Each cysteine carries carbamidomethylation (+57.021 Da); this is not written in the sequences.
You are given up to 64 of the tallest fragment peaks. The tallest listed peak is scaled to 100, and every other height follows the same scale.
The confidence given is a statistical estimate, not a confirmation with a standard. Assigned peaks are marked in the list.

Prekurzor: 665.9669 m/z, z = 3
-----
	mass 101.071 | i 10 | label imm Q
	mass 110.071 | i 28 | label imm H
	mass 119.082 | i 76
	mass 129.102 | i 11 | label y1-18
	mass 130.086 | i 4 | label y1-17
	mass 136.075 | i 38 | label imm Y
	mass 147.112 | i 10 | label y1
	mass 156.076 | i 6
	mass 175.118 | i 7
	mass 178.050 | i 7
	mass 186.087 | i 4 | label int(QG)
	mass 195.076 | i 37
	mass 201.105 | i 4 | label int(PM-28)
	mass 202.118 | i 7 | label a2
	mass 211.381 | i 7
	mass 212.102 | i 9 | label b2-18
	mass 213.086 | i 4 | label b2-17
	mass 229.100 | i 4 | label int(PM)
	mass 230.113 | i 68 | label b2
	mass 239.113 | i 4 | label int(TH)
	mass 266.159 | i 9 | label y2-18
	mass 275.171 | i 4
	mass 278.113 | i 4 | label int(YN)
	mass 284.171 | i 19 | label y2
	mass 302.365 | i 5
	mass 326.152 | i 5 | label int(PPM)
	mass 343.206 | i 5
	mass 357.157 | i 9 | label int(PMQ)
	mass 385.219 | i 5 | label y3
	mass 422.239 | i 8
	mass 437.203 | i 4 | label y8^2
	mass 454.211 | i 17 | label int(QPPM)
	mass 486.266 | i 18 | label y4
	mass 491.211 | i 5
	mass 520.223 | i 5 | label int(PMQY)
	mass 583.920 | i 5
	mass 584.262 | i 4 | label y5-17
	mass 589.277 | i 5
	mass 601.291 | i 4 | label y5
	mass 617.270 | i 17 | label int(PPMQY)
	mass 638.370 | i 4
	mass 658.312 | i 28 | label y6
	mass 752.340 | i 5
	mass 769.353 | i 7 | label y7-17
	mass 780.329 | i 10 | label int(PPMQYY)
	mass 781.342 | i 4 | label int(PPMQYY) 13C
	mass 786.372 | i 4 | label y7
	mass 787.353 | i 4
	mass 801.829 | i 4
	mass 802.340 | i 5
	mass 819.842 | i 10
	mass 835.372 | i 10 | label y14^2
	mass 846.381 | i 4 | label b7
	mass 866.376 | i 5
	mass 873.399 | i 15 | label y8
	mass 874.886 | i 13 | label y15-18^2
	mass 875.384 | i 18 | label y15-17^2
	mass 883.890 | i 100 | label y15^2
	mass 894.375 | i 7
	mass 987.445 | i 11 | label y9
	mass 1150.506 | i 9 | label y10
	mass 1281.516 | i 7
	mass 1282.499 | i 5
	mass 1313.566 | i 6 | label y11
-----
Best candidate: TQPPMQYYNSQGDTTHK
Confidence: high, 99%
Close rivals: none
PTMs: none; Calculated mass: 1994.8792 Da; Mass error: -0.2 ppm; Cleavages seen: 13 of 16; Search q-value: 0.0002; Residues whose order the peaks leave open: T1-Q2, P4-Q6

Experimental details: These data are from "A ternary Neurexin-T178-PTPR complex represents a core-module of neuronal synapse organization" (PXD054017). The study's record names Mus musculus and Rattus norvegicus. Recorded for this sample: material: brain membrane fraction; treatment: none (input membranes); method: Q Exactive HF-X, HCD top25. Digestion protease: trypsin. Ions fragmented via HCD.